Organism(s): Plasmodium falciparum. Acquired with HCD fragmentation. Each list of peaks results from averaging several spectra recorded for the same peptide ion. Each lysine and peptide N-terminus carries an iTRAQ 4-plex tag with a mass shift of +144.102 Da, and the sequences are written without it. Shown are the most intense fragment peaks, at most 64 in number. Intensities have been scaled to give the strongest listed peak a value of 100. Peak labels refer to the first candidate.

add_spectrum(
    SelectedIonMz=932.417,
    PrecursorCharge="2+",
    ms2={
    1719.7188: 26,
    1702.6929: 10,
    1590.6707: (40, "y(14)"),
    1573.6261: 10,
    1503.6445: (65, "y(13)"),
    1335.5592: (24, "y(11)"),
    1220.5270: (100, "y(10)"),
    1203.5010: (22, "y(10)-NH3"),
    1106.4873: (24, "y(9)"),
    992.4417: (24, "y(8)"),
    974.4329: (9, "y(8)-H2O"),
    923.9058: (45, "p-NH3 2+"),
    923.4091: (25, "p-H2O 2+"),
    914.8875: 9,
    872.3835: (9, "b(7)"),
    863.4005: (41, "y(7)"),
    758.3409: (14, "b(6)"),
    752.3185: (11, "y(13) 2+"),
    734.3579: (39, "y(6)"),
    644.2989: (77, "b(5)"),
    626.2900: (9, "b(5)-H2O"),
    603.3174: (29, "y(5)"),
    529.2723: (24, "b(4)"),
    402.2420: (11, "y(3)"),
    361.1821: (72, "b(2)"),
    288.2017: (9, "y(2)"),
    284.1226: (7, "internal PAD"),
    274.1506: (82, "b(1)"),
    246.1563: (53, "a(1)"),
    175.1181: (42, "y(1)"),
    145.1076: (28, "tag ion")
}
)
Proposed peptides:
1. ESPADNNEEMSNNIR (prob. 99%)
Calculated mass: 1862.8187 Da
Intensity explained: 94%
Bonds covered: 12 of 14
Residues the ladder does not order: P3-A4, S11-N12